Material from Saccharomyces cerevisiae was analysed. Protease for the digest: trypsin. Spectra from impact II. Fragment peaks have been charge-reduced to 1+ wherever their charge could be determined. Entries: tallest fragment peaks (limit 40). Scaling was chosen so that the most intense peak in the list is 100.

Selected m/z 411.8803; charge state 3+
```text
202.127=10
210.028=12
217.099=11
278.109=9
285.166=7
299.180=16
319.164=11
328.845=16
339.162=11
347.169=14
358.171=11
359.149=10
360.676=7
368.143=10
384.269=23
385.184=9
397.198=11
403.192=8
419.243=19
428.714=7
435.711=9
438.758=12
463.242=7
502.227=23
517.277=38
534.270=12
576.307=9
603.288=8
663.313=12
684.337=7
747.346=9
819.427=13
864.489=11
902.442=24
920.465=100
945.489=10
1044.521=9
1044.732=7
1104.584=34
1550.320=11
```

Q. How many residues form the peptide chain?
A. Residues: 10.

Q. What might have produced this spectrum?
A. EAITREDMIR
Confidence: very high

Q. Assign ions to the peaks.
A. 419.243 (y3); 502.227 (internal TRED); 517.277 (y8++); 534.270 (y4); 663.313 (y5); 819.427 (y6); 902.442 (y7-H2O); 920.465 (y7); 1104.584 (y9)

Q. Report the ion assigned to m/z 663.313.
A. The peak at m/z 663.313 belongs to y5, i.e. the last 5 residues (EDMIR), charge 1+.